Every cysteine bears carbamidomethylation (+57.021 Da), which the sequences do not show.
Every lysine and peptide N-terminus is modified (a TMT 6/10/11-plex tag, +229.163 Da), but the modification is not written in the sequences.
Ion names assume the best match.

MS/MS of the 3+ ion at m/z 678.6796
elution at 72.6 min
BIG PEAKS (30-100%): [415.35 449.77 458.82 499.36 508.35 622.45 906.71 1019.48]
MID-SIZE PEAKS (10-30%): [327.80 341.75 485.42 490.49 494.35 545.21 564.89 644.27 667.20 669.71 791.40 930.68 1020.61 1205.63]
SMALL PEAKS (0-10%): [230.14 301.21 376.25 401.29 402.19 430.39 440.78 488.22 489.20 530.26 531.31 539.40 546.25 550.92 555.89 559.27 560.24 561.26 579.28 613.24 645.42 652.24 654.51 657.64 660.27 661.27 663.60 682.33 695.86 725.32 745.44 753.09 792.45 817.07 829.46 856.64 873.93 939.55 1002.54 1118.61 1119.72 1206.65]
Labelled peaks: 530.26 y4, 644.27 y5, 791.40 y6, 1019.48 y8, 1118.61 y9, 1205.63 y10, 745.44 y12²⁺, 301.21 b1, 545.21 b3, 682.33 b4, 341.75 b4²⁺, 829.46 b5, 415.35 b5²⁺, 458.82 b6²⁺, 508.35 b7²⁺, 564.89 b8²⁺, 622.45 b9²⁺, 695.86 b10²⁺, 753.09 b11²⁺, 817.07 b12²⁺, 873.93 b13²⁺, 930.68 b14²⁺, 550.92 y9-H2O²⁺, 499.36 b7-H2O²⁺, 555.89 b8-H2O²⁺, 613.24 b9-H2O²⁺, 546.25 b3 isotope, 645.42 y5 isotope, 792.45 y6 isotope, 1020.61 y8 isotope, 1119.72 y9 isotope, 1206.65 y10 isotope
Matches:
* AEDHFSVIDFNQNIR: 0.99
Modified residues: only the fixed ones
Intensity explained: 65%
Cleavages seen: 13 of 14
From protein: Inter-alpha-trypsin inhibitor heavy chain H2 (ITIH2, P19823)
Position in protein: 342-356
Taxon: Homo sapiens

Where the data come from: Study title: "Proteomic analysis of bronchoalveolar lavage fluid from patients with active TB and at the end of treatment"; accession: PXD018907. In terms of species, the sample is from Homo sapiens. Conditions of this sample: material: bronchoalveolar lavage fluid supernatant; mixed groups: active TB pretreatment and end of treatment in one TMT set; extract: albumin and IgG depleted, C18 StageTip fractionated peptides; fraction: fraction 4. Protein cleavage by trypsin. Precursors were fragmented using CID; instrument: Orbitrap Fusion Lumos. MS2 resolution: low (0.5 m/z tolerance).